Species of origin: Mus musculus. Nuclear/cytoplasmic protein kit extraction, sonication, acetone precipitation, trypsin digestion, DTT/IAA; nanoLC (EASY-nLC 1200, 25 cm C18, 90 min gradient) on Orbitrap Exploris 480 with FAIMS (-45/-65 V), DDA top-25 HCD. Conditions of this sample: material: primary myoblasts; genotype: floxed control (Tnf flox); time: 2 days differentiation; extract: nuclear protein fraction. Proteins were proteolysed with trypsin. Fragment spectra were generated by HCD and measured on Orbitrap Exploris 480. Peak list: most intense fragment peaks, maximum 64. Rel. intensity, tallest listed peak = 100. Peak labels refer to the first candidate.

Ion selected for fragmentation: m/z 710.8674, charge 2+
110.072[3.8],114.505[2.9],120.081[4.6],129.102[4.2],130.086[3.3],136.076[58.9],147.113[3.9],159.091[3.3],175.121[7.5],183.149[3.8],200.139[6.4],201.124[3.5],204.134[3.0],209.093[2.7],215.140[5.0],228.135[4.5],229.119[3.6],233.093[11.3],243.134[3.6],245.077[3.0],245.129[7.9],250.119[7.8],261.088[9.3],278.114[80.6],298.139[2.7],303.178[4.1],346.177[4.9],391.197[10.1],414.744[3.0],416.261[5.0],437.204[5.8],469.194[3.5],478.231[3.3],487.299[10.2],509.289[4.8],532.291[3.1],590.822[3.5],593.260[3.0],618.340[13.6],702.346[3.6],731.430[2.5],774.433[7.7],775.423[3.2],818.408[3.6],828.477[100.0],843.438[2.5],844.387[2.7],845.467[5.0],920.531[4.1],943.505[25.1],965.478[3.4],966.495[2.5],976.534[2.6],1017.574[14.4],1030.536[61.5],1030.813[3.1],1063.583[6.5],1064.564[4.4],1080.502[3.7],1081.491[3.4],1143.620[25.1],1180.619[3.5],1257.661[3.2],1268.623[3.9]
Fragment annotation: 175.12 [y1], 303.18 [y2], 416.26 [y3], 487.30 [y4], 618.34 [y5], 731.43 [y6], 828.48 [y7], 414.74 [y7++], 943.51 [y8], 1030.54 [y9], 1143.62 [y10], 1257.66 [y11], 278.11 [b2], 391.20 [b3], 478.23 [b4], 593.26 [b5], 261.09 [b2-NH3], 250.12 [a2], 200.14 [internal NI-CO], 201.12 [internal IS], 228.14 [internal NI], 136.08 [imm(Y)]
Putative IDs:
1. YNISDPLMALQR | 99%
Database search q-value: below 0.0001
Source protein: CTTNBP2 N-terminal-like protein (Cttnbp2nl, Q99LJ0)
Protein positions: 48-59
Taxon: Mus musculus
Neutral mass: 1419.720 Da
Stretches of unproven order: none